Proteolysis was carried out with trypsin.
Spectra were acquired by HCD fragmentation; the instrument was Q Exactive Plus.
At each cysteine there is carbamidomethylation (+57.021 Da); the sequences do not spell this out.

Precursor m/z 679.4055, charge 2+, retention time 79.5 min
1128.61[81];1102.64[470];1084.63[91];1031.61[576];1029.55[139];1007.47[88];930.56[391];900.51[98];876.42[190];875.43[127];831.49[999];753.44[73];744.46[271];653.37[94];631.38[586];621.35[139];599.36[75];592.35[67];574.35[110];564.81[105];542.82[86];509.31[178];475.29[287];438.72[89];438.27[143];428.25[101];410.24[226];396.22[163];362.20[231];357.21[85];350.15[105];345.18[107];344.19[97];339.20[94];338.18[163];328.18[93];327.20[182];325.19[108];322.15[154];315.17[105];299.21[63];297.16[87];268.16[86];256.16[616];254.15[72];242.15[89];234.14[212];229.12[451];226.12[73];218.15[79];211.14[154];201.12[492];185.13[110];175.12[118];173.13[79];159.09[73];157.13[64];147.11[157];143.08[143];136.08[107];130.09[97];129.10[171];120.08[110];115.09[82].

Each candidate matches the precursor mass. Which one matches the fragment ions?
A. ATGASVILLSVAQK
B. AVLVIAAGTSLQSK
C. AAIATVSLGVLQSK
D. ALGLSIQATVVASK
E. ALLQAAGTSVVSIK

C fits best. How many b and y ions does each candidate match? 1 for A, 5 for B, 15 for C, 4 for D and 2 for E.

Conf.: very strong
Peak annotations: 831.49 is y8, 256.16 is b3, 631.38 is y6, 1031.61 is y10, 201.12 is TV internal, 1102.64 is y11, 930.56 is y9, 475.29 is y4, 744.46 is y7, 362.20 is y3, 410.24 is b5-H2O, 234.14 is y2, 327.20 is b4, 509.31 is b6-H2O, 129.10 is y1-H2O, 147.11 is y1, 143.08 is b2, 574.35 is y5, 185.13 is AI internal, 345.18 is y3-NH3, 428.25 is b5, 344.19 is y3-H2O, 130.09 is y1-NH3, 1084.63 is y11-H2O, 242.15 is LQ internal, 542.82 is y11-H2O 2+, 357.21 is AIAT internal, 115.09 is a2, 173.13 is TV-CO internal, 599.36 is y12-H2O 2+, 157.13 is AI-CO internal, 299.21 is a4